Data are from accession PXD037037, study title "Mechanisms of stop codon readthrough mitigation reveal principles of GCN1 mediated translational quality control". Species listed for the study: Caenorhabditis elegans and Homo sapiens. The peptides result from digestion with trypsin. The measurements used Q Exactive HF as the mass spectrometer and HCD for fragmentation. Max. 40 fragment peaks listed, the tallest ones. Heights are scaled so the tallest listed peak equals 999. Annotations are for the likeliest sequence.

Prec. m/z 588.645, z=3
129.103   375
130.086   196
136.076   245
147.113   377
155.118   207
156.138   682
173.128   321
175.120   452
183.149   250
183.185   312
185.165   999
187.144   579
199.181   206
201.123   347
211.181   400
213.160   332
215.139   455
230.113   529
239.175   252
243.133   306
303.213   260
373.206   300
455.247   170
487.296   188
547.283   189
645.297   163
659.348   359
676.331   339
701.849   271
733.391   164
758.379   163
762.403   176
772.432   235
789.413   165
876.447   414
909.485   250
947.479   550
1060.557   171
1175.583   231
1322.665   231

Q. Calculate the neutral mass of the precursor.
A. Neutral mass = 3 × (m/z − 1.00728) = 1762.913 Da.

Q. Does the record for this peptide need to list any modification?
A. No modifications to list.

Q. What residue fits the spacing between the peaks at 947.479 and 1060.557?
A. The gap comes to 113.078. The residue that fits is leucine or isoleucine (L/I), residue mass 113.084.

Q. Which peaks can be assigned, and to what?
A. 147.113 (y1 +K) | 303.213 (y2 +R) | 547.283 (y4 +ED) | 676.331 (y5 +E) | 789.413 (y6 +L) | 876.447 (y7 +S) | 947.479 (y8 +A) | 1060.557 (y9 +I) | 1175.583 (y10 +D) | 1322.665 (y11 +F) | 213.160 (b2 +VL) | 129.103 (y1-H2O) | 130.086 (y1-NH3) | 185.165 (a2)

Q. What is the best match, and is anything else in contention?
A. {"VLTQFDIASLEEDRK": "near certain, 99%"}

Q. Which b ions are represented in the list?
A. b2.

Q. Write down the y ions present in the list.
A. y1, y2, y4, y5, y6, y7, y8, y9, y10 and y11.

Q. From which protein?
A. Medium-chain acyl-CoA ligase ACSF2, mitochondrial (acs-1, Q9UAV8, Caenorhabditis elegans), residues 11 to 25.